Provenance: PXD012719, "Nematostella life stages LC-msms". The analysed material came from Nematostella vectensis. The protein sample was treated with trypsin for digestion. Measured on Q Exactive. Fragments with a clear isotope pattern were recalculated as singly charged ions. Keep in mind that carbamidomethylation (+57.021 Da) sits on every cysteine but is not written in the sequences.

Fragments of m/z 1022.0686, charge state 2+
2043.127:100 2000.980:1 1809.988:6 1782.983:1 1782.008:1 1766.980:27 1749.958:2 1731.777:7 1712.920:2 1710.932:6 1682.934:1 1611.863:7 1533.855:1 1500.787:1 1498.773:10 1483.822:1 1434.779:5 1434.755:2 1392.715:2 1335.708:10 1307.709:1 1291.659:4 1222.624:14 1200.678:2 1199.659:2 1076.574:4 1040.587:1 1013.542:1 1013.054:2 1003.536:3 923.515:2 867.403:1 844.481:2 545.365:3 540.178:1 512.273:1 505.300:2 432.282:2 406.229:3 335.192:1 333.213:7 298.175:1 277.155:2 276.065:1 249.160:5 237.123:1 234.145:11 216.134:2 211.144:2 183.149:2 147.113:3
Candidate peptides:
1. YLPLSCLRPVPSDIVVSK, 90%
Molecular formula: C93H155N23O26S; Monoisotopic mass: 2042.1234 Da; Error: -0.4 ppm; Explained intensity: 73%; Backbone bonds with an ion: 8 of 17; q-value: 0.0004; Taxon: Nematostella vectensis; Neutral mass: 2042.123 Da; Order not fixed by the main ion series: Y1-L2, P3-R8, P9-V10, P11-D13
Labelled peaks: {"y1": 147.113, "y2": 234.145, "y3": 333.213, "y4": 432.282, "y5": 545.365, "y8": 844.481, "y10": 1040.587, "y16": 1766.980, "b2": 277.155, "b8": 1003.536, "b10": 1199.659, "b13": 1498.773, "b14": 1611.863, "b15": 1710.932, "b16": 1809.988, "y2-H2O": 216.134, "y16-NH3": 1749.958, "a2": 249.160, "a15": 1682.934, "a16": 1782.008, "p-H2O²⁺": 1013.054, "p": 2043.127, "internal-PLS": 298.175, "internal-PSDIV": 512.273}